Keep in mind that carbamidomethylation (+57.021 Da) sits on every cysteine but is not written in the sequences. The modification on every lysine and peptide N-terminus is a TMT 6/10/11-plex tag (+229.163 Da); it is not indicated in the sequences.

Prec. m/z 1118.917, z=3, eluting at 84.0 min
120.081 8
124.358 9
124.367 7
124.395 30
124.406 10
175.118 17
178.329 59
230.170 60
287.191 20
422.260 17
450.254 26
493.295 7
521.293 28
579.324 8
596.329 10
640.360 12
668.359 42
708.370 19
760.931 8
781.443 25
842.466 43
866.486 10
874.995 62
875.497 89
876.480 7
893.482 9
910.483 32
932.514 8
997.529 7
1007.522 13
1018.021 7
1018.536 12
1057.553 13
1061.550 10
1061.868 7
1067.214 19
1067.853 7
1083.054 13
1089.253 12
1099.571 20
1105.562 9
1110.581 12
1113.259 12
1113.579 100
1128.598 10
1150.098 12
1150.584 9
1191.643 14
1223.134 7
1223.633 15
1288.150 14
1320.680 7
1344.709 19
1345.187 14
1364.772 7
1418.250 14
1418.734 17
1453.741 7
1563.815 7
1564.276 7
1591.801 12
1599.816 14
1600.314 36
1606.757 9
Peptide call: GYAFIEFASFEDAKEALNSCNKR, confident
PTMs: only the fixed ones | Calculated mass: 3353.7323 Da | Explained intensity: 50% | Backbone bonds with an ion: 15 of 22 | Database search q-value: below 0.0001 | Protein match: Nucleolin (NCL, P19338) | Residues whose order the peaks leave open: S9-E11, A13-K14, A16-L17, S19-K22
Peak annotations: 120.08 = imm. F; 175.12 = y(1); 230.17 = tag ion; 287.19 = b(1); 422.26 = a(2); 450.25 = b(2); 493.30 = a(3); 521.29 = b(3); 596.33 = y(8) 2+; 640.36 = a(4); 668.36 = b(4); 781.44 = b(5); 866.49 = y(11)-NH3 2+; 875.00 = y(11) 2+; 875.50 = y(11) 2+ M+1; 893.48 = y(5); 910.48 = b(6); 932.51 = y(12) 2+; 1007.52 = y(6); 1018.02 = b(14) 2+; 1057.55 = b(7); 1061.55 = y(14)-H2O 2+; 1105.56 = y(15)-NH3 2+; 1110.58 = b(8)-H2O; 1128.60 = b(8); 1191.64 = y(8); 1223.13 = y(17) 2+; 1223.63 = y(17) 2+ M+1; 1320.68 = y(9); 1606.76 = b(12)

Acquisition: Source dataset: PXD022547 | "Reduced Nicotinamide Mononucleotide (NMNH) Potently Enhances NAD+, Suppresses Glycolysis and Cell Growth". Source organism: Homo sapiens. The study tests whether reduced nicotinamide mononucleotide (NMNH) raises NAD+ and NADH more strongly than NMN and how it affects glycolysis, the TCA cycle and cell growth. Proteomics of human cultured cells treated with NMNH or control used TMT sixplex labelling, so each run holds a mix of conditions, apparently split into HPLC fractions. Sample conditions: material: cultured cells. Digestion was done with trypsin. Instrument used: Orbitrap Fusion Lumos. Fragmentation used: HCD.